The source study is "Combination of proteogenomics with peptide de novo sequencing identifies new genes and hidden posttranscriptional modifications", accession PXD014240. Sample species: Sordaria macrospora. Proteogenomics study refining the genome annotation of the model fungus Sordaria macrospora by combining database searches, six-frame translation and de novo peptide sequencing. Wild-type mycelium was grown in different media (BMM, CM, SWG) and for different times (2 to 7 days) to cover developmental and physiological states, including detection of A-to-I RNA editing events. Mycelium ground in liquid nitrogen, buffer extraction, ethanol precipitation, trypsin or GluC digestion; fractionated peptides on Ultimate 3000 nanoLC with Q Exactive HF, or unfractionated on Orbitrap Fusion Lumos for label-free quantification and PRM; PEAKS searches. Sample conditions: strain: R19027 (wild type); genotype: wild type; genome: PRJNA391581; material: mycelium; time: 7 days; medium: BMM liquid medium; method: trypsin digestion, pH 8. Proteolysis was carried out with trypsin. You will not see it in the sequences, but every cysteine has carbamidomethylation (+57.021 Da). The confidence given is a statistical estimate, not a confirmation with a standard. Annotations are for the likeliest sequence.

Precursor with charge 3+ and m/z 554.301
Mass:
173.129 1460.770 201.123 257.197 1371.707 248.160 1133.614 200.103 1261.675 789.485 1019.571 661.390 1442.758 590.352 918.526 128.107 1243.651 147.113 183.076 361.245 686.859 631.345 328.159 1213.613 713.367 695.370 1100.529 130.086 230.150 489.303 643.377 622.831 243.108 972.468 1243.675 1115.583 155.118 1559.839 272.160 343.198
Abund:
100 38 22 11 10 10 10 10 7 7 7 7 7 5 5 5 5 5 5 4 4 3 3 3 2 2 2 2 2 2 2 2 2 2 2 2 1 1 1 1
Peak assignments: 147.113 = y1 +K, 248.160 = y2 +T, 361.245 = y3 +L, 489.303 = y4 +Q, 590.352 = y5 +T, 661.390 = y6 +A, 789.485 = y7 +K, 918.526 = y8 +E, 1019.571 = y9 +T, 1133.614 = y10 +N, 1261.675 = y11 +Q, 631.345 = y11++, 695.370 = y12++ +Q, 1460.770 = y13 +A, 1559.839 = y14 +V, 201.123 = b2 +TV, 272.160 = b3 +A, 130.086 = y1-NH3, 230.150 = y2-H2O, 643.377 = y6-H2O, 1243.675 = y11-H2O, 622.831 = y11-NH3++, 686.859 = y12-NH3++, 1442.758 = y13-H2O, 173.129 = a2, 200.103 = AQ internal, 243.108 = QN internal, 328.159 = AQQ internal, 343.198 = TQL internal
Matches:
1) TVAQQNTEKATQLTK (prob. 0.99)
Mods: none | Monoisotopic mass: 1659.8792 Da | Bond coverage: 14 of 14 | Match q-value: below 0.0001 | Protein's organism: Sordaria macrospora | Measured neutral mass: 1659.881 Da | Order taken from the database: none